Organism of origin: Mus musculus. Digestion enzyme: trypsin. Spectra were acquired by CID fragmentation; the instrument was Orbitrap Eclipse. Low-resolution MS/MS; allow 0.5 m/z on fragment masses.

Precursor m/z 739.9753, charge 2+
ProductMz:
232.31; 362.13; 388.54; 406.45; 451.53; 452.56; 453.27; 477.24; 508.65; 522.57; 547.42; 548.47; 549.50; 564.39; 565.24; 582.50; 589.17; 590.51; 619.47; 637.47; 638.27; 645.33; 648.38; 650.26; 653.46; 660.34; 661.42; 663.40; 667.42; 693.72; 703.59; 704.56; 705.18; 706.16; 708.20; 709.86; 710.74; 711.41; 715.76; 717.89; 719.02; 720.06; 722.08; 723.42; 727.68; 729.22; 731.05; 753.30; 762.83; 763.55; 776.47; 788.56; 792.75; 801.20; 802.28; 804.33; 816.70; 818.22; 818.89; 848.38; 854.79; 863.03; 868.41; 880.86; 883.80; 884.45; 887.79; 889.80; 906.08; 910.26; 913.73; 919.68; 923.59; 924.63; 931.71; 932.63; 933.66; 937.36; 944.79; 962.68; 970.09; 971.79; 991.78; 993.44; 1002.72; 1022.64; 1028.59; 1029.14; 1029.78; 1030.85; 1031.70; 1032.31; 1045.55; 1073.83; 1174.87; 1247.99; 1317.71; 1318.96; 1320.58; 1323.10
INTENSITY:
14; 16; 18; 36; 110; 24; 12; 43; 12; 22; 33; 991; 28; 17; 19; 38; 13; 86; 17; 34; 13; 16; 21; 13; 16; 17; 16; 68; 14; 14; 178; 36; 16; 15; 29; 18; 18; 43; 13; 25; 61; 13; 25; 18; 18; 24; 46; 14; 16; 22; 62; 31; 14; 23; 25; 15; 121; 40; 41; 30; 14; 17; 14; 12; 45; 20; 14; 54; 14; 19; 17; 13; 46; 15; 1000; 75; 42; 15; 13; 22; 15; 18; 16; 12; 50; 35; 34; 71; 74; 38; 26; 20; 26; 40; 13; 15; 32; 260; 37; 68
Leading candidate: [TMTpro]-TALLIDPK[TMTpro] (firm)
Elemental formula: C56[13C]14H121N11[15N]4O18
Error: -0.3 ppm
Explained intensity: 56%
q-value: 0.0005
Source protein: Puromycin-sensitive aminopeptidase (Npepps, Q11011)
Position in protein: 330-337
Taxon: Mus musculus
Measured neutral mass: 1477.936 Da
Termini: one end was not made by the enzyme
Order not fixed by the main ion series: none
Fragment matches: 406.45 b1; 451.53 y1; 452.56 y1 13C; 548.47 y2; 549.50 y2 13C; 590.51 b3; 663.40 y3; 703.59 b4; 704.56 b4 13C; 731.05 p-H2O++; 816.70 b5; 889.80 y5; 931.71 b6; 932.63 b6 13C; 1002.72 y6; 1073.83 y7